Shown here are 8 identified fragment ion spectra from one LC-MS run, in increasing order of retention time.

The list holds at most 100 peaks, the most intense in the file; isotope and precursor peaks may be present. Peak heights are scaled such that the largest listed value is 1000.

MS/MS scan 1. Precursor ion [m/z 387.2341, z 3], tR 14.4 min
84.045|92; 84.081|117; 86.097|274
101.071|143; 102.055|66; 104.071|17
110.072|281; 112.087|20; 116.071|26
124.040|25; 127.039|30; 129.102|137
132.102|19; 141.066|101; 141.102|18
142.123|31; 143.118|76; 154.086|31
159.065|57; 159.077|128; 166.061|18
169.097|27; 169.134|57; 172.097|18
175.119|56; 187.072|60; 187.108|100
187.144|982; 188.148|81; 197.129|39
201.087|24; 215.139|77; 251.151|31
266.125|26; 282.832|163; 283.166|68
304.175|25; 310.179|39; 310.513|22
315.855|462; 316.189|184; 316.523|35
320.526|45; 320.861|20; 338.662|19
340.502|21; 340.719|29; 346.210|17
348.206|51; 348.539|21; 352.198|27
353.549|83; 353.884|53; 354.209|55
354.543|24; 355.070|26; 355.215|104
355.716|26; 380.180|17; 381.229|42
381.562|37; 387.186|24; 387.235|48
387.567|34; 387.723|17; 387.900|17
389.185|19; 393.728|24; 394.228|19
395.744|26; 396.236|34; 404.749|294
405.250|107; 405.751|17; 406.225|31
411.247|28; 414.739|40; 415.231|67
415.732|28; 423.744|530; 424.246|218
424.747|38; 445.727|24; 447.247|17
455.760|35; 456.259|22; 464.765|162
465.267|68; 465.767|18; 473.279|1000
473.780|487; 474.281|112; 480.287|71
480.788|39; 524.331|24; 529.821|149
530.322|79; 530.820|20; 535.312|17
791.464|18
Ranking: {"TLHQRIHRV": "99%"}
Modifications: none | Elemental formula: C50H86N20O12 | Theoretical neutral mass: 1158.6734 Da | Error: +6.1 ppm | Intensity explained: 64% | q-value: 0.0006 | Protein match: Zinc finger protein 777 (ZNF777, Q9ULD5) | Protein's organism: Homo sapiens | Neutral mass: 1158.680 Da
Marked peaks: y7^2 473.279, a2 187.144, y7^2 M+1 473.780, y7^3 315.855, y6^2 404.749, imm H 110.072, imm L/I 86.097, y7^3 M+1 316.189, y7-17^2 464.765, y8^2 529.821, imm Q 101.071, y7^2 M+2 474.281, y6^2 M+1 405.250, imm Q-17 84.045, y8^3 353.549, a2 M+1 188.148, y8^2 M+1 530.322, b2 215.139, y7-17^2 M+1 465.267, y8^3 M+1 353.884, precursor^3 387.235, precursor-18^3 381.229, b2-18 197.129, precursor-18^3 M+1 381.562, y7^3 M+2 316.523, precursor^3 M+1 387.567, y6-17^2 396.236, int LH 251.151, y5^2 340.719, y3 411.247, b3 352.198, int HQ 266.125, y4 524.331, y8^2 M+2 530.820, imm R-17 112.087, y7-17^2 M+2 465.767, y6-17 791.464, precursor^3 M+2 387.900, y6^2 M+2 405.751, int LHQR 535.312

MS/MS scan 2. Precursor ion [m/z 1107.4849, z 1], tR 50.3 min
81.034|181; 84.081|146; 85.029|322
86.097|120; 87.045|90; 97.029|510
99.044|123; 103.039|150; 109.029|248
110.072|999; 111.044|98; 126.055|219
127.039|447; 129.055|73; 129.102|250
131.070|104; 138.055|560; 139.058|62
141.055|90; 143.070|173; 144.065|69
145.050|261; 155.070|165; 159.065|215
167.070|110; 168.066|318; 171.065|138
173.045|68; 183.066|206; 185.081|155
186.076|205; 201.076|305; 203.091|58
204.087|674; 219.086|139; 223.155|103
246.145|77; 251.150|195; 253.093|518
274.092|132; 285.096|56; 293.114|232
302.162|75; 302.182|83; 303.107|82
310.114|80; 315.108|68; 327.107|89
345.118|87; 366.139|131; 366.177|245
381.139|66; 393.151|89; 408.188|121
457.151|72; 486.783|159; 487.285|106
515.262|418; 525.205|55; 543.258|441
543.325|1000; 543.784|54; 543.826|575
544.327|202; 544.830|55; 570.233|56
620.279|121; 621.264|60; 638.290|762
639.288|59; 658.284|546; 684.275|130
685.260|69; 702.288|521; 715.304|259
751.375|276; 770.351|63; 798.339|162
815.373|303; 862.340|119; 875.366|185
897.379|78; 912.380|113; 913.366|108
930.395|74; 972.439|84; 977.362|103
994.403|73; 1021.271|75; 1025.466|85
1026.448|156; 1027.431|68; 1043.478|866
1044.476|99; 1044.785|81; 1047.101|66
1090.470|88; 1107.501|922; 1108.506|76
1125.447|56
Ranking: {"YEIHDGM[Oxidation]NL": "99%"}
Modifications: oxidation on M7 | Elemental formula: C47H70N12O17S | Theoretical neutral mass: 1106.4703 Da | Error: +6.6 ppm | Intensity explained: 34% | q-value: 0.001 | Protein match: Ubiquitin-like protein 5 (UBL5, Q9BZL1) | Protein's organism: Homo sapiens | Neutral mass: 1106.478 Da
Marked peaks: imm H 110.072, precursor-64 1043.478, y6-64 638.290, b5 658.284, y6 702.288, b4 543.258, a4 515.262, y7 815.373, y7-64 751.375, b6 715.304, int IHD 366.177, b2 293.114, y7-17 798.339, y6-18 684.275, imm L/I 86.097, b7 862.340, b8-64 912.380, precursor-64 M+1 1044.476, int HDG 310.114, y2 246.145, int HDGM[Oxidation] 457.151, y6-17 685.260, y6-64 M+1 639.288

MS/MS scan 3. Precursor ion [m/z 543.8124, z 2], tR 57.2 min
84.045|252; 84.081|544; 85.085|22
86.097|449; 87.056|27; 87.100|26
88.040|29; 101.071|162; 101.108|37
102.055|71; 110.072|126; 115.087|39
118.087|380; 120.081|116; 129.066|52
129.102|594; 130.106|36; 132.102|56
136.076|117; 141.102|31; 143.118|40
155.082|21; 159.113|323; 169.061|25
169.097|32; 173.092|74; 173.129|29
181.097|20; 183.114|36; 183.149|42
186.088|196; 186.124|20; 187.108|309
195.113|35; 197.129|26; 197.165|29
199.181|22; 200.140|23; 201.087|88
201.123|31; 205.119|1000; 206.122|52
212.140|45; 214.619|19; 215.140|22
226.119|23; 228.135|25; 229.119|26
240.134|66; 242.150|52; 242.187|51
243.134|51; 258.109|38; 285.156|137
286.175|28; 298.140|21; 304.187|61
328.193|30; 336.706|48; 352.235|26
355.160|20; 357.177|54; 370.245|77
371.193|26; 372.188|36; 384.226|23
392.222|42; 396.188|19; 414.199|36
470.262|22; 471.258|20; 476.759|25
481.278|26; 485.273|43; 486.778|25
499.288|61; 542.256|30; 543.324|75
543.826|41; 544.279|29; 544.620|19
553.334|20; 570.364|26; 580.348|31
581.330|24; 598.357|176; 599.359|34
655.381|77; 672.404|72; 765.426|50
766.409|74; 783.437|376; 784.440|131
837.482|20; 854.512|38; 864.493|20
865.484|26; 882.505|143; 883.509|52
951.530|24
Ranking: {"KLQEVGQVSV": "99%"}
Modifications: none | Elemental formula: C47H83N13O16 | Theoretical neutral mass: 1085.6081 Da | Error: +2.0 ppm | Intensity explained: 68% | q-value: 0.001 | Protein match: Integrin alpha-V (ITGAV, P06756) | Protein's organism: Homo sapiens | Neutral mass: 1085.610 Da
Marked peaks: y2 205.119, imm K-17 84.081, imm L/I 86.097, y1 118.087, b7 783.437, y2-18 187.108, imm E-18 84.045, int GQ 186.088, b5 598.357, imm Q 101.071, b8 882.505, int VGQ 285.156, b7 M+1 784.440, b3 370.245, b6 655.381, b7-17 766.409, imm E 102.055, y3 304.187, b4 499.288, int QEV 357.177, b8 M+1 883.509, y2 M+1 206.122, int LQ 242.150, b2 242.187, b7-18 765.426, b9^2 485.273, b7^2 392.222, a8 854.512, int QE 258.109, a1 101.108, int QEVG 414.199, int GQVS 372.188, b5 M+1 599.359, int EV-28 201.123, b5-18 580.348, b6^2 328.193, y3-18 286.175, int EV 229.119, int LQE 371.193, a5 570.364, b3-18 352.235, imm L/I M+1 87.100, b4-18 481.278, b8-17 865.484, int QV 228.135, b9-17^2 476.759, b5-17 581.330, b9-18 951.530, int QV-28 200.140, int VGQV 384.226, int LQEV 470.262, imm K-17 M+1 85.085, y5-18 471.258, b8-18 864.493

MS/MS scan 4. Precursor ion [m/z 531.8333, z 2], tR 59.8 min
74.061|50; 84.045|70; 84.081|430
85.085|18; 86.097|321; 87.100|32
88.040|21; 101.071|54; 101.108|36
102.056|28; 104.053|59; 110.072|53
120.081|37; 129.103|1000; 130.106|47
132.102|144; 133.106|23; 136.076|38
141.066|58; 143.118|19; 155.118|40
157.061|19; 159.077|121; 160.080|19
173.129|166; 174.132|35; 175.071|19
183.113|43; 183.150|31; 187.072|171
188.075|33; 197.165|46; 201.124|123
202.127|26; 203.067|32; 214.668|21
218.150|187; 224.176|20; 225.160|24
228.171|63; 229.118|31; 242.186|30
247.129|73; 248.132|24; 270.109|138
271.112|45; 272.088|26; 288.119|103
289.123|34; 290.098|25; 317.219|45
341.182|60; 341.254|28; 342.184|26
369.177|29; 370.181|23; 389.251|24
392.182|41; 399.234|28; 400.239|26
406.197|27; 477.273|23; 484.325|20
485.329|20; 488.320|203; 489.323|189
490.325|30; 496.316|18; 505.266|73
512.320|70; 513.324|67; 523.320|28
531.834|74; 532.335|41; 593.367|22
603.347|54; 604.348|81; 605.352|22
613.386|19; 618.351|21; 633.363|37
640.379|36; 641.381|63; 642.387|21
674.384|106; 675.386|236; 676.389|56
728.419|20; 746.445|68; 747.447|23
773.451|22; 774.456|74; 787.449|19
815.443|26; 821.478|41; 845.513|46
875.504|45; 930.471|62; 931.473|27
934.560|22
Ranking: {"KLVEYIVKA": "99%"}
Modifications: none | Elemental formula: C51H87N11O13 | Theoretical neutral mass: 1061.6485 Da | Error: +3.4 ppm | Intensity explained: 27% | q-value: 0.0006 | Protein match: PWWP domain-containing DNA repair factor 3A (PWWP3A, Q2TAK8) | Protein's organism: Homo sapiens | Neutral mass: 1061.652 Da
Marked peaks: imm K-17 84.081, imm L/I 86.097, y2 218.150, y2-17 201.124, precursor^2 531.834, imm E-18 84.045, b6 746.445, b7 845.513, y3 317.219, y7 821.478, precursor^2 M+1 532.335, imm Y 136.076, b5 633.363, a1 101.108, imm L/I M+1 87.100, b2 242.186, b3 341.254, imm E 102.056, precursor-17^2 523.320, y2-17 M+1 202.127, b2-17 225.160, b6 M+1 747.447, y8 934.560, y5 593.367, b2-18 224.176, imm K-17 M+1 85.085

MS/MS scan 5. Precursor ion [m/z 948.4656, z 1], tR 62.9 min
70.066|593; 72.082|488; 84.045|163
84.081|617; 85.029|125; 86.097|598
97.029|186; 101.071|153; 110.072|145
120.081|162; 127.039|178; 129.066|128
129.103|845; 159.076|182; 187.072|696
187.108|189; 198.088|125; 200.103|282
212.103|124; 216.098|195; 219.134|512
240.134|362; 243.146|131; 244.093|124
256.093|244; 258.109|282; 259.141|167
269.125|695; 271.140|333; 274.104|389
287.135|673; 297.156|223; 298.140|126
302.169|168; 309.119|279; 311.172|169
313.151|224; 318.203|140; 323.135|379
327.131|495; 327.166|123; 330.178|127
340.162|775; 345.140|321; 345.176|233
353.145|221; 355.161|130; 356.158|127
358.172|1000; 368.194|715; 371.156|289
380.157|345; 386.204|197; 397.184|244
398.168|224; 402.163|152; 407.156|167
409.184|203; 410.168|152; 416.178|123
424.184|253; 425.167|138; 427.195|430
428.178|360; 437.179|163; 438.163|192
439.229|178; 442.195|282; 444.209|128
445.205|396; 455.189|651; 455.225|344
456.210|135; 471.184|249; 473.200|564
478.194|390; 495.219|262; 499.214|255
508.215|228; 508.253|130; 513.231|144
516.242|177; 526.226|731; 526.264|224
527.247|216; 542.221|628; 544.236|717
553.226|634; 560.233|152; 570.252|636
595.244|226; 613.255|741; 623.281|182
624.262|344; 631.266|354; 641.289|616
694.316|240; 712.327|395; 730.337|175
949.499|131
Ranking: {"GESAGAASVSL": "99%"}
Modifications: none | Elemental formula: C38H65N11O17 | Theoretical neutral mass: 947.4560 Da | Error: +2.5 ppm | Intensity explained: 33% | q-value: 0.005 | Protein match: Cholinesterase (BCHE, P06276) | Protein's organism: Homo sapiens | Neutral mass: 947.458 Da
Marked peaks: b8-18 613.255, b7-18 526.226, b7 544.236, b2 187.072, int SAGA 287.135, b6-18 455.189, imm L/I 86.097, b6 473.200, y2 219.134, imm V 72.082, a6 445.205, b9-18 712.327, b3 274.104, b8 631.266, int AGAA 271.140, b4 345.140, int AGA 200.103, int ASVS 345.176, int SAG 216.098, a2 159.076, a7 516.242, b9 730.337, imm E-18 84.045, b5 402.163, y3 318.203, int SAG-18 198.088

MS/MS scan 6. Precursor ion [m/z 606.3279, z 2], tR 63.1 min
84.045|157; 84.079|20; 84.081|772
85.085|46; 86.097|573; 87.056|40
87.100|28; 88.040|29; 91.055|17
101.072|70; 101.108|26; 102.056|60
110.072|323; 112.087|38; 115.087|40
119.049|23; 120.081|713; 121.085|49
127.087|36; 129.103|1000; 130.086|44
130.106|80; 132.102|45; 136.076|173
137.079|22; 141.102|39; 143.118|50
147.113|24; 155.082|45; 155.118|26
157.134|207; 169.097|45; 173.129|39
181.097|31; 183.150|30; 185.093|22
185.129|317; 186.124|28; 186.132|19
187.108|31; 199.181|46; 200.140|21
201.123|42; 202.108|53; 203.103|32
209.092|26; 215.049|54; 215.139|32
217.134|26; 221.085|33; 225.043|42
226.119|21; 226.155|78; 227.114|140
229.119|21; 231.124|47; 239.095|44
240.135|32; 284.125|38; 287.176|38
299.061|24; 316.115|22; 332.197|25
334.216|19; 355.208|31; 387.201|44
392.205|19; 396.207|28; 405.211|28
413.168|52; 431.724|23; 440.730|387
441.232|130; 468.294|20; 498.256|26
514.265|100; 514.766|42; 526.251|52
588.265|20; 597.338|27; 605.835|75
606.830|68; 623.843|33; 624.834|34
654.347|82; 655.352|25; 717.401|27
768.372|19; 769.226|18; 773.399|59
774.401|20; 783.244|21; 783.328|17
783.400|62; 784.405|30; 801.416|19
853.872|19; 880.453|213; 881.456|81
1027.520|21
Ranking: {"ALFPGEELKHA": "99%"}
Modifications: none | Elemental formula: C56H86N14O16 | Theoretical neutral mass: 1210.6346 Da | Error: +5.5 ppm | Intensity explained: 60% | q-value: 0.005 | Protein match: Krueppel-like factor 5 (KLF5, Q13887) | Protein's organism: Homo sapiens | Neutral mass: 1210.641 Da
Marked peaks: imm K-17 84.081, imm F 120.081, imm L/I 86.097, y8^2 440.730, imm H 110.072, b2 185.129, y8 880.453, a2 157.134, imm E-18 84.045, y2 227.114, y8^2 M+1 441.232, y9^2 514.265, int PGEELK 654.347, y8 M+1 881.456, y7 783.400, imm E 102.056, int PGEE 413.168, int PGEEL 526.251, imm F M+1 121.085, imm K-17 M+1 85.085, int PG 155.082, y9^2 M+1 514.766, int PGE 284.125, int PG-28 127.087, y3 355.208, y7 M+1 784.405, imm L/I M+1 87.100, y5 597.338, imm K 101.108, int PGEELK M+1 655.352, b3 332.197, y8-18^2 431.724, int GEE 316.115, y9 1027.520, y4 468.294, b2 M+1 186.132, y7^2 392.205

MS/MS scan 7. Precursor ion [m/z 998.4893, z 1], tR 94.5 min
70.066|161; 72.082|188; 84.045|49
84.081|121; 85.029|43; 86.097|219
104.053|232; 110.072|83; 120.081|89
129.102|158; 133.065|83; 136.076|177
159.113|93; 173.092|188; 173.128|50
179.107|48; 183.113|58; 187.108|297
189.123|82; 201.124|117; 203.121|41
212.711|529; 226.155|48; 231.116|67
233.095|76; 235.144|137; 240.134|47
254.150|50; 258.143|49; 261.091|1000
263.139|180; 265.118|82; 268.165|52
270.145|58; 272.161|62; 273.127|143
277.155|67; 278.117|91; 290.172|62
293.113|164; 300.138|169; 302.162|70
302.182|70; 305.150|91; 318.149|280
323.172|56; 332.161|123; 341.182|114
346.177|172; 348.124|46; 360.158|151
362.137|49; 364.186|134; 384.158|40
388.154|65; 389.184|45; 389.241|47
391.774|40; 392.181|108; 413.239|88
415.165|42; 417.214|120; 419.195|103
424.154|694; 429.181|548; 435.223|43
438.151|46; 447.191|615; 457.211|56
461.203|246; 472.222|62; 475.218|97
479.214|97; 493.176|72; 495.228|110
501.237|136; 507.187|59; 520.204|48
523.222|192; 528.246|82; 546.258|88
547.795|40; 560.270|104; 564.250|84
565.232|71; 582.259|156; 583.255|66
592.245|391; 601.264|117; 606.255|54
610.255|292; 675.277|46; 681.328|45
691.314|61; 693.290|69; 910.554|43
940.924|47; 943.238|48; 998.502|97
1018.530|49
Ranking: {"SVMEYVTAV": "99%"}
Modifications: none | Elemental formula: C44H71N9O15S | Theoretical neutral mass: 997.4790 Da | Error: +3.0 ppm | Intensity explained: 40% | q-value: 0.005 | Protein match: KAT8 regulatory NSL complex subunit 3 (KANSL3, Q9P2N6) | Protein's organism: Homo sapiens | Neutral mass: 997.482 Da
Marked peaks: int MEY 424.154, b4 447.191, b4-18 429.181, b5-18 592.245, b2 187.108, b5 610.255, b3 318.149, imm M 104.053, int VMEY 523.222, imm V 72.082, imm Y 136.076, int YVT-18 346.177, a5 582.259, int VME 360.158, int YVT 364.186, int EYV 392.181, a4 419.195, a2 159.113, y2 189.123, y3 290.172, y3-18 272.161, b6-18 691.314, imm E-18 84.045, y4 389.241, int YVTA 435.223

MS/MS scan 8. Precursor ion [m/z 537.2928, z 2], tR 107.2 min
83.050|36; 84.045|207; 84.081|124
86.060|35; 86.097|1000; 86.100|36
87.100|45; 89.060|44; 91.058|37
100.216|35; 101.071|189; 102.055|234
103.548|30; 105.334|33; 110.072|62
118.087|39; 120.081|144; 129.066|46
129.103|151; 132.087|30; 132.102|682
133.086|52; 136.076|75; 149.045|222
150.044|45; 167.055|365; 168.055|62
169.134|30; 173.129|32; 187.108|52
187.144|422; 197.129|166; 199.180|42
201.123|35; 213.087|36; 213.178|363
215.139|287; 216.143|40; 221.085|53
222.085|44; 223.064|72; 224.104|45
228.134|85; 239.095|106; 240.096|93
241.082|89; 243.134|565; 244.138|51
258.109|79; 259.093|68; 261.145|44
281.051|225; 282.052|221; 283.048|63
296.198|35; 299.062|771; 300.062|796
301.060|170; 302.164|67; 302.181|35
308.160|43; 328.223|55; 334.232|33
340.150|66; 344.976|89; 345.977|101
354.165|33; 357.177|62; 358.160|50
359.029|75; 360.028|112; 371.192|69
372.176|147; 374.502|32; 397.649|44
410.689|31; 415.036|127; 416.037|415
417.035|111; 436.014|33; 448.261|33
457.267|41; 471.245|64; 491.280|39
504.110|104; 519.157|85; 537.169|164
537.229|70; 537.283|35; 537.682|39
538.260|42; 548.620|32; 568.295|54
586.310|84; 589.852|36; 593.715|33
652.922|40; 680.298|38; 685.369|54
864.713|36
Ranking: {"TLLEEVQEL": "99%"}
Modifications: none | Elemental formula: C47H80N10O18 | Theoretical neutral mass: 1072.5652 Da | Error: +5.4 ppm | Intensity explained: 38% | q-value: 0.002 | Protein match: Phospholipid-transporting ATPase IB (ATP8A2, Q9NTI2) | Protein's organism: Homo sapiens | Neutral mass: 1072.571 Da
Marked peaks: imm L/I 86.097, y1 132.102, y2-18 243.134, a2 187.144, b2 215.139, imm E 102.055, imm E-18 84.045, imm Q 101.071, b2-18 197.129, y3-17 372.176, b5 586.310, y3-18 371.192, int EEV-18 340.150, y4-17 471.245, int EVQ 357.177, b3 328.223, b5-18 568.295, y2-18 M+1 244.138, int EEV 358.160, imm L/I M+1 87.100, y2 261.145, b4 457.267, b2 M+1 216.143

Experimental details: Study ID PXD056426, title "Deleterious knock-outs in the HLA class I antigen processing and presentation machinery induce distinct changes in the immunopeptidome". Sample species: Homo sapiens. The sample: strain: HAP1; material: cultured cells; extract: HLA class I immunopeptides (W6/32 immunoprecipitation). Protease: none. The instrument was Q Exactive HF, and the fragmentation method was HCD.